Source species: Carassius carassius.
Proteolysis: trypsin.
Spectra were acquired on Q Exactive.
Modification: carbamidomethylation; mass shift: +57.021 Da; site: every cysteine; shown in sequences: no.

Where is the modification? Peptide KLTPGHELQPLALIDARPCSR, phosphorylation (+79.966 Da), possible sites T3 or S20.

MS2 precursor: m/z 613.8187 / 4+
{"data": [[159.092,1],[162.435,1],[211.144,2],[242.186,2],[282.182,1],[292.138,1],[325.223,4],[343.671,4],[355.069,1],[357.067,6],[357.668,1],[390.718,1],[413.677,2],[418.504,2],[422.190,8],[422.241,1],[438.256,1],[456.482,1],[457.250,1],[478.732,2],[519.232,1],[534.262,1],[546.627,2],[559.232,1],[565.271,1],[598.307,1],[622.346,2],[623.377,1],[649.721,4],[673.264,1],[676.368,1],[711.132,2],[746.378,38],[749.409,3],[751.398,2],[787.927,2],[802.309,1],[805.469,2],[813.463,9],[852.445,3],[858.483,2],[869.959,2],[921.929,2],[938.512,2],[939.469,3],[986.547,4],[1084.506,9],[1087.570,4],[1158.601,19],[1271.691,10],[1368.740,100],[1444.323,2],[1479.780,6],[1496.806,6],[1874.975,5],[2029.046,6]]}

The observation of y10 at 1158.601, y11 at 1271.691 and y12 at 1368.740 is consistent with T3 and inconsistent with S20. The site turns out to be T3: KLT[+79.9663]PGHELQPLALIDARPCSR.

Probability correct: 99%
Explained peaks: y4 519.232 | y6 +AR 746.378 | y9 +LID 1087.570 | y10 +A 1158.601 | y11 +L 1271.691 | y12 +P 1368.740 | y13 +Q 1496.806 | y15++ +EL 869.959 | y16++ +H 938.512 | b2 +KL 242.186 | b6++ 357.668 | b7++ +E 422.190 | b8++ +L 478.732 | b9 +Q 1084.506 | y12-NH3++ 676.368 | y13-NH3 1479.780 | b3-H3PO4 325.223 | b7-NH3++ 413.677 | b8-H3PO4 858.483 | b9-H3PO4 986.547 | b14-NH3++ 787.927 | internal-PL 211.144 | internal-PLA 282.182 | internal-PGH 292.138 | internal-PGHEL 534.262 | internal-PLALID 623.377